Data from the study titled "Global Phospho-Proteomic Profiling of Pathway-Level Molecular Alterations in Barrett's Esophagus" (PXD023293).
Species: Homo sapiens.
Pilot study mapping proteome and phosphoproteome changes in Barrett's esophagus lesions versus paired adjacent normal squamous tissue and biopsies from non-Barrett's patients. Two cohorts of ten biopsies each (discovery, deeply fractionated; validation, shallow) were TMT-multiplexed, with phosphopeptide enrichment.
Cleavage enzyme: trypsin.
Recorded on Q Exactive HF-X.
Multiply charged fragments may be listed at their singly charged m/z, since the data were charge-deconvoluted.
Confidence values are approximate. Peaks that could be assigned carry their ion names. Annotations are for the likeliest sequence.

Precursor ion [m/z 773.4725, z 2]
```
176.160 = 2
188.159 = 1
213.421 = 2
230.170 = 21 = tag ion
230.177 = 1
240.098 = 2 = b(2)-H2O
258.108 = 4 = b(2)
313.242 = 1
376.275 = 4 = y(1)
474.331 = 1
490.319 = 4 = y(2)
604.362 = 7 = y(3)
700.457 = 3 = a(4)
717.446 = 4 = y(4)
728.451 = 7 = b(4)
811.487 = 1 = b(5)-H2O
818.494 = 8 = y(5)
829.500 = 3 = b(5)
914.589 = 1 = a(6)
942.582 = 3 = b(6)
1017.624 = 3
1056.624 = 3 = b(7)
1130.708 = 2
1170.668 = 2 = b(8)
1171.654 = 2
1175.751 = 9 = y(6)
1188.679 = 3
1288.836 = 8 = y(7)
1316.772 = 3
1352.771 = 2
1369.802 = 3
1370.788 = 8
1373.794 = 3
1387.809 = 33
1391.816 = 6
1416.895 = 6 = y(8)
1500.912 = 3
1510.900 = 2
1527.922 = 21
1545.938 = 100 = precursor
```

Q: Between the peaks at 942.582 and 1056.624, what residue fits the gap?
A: The peaks are 114.042 apart, matching asparagine (N) with residue mass 114.043.

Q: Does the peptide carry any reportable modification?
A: Yes. Modification entry: a TMT 6/10/11-plex tag on K4 and a TMT 6/10/11-plex tag on K9.

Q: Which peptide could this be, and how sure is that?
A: EQIK[TMT6plex]TLNNK[TMT6plex] (99%)

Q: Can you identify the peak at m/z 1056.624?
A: At m/z 1056.624: b(7), corresponding to the first 7 residues (EQIKTLN), charge 1+.

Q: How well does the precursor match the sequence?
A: Since the calculated m/z is 773.4719, the error works out to +0.8 ppm.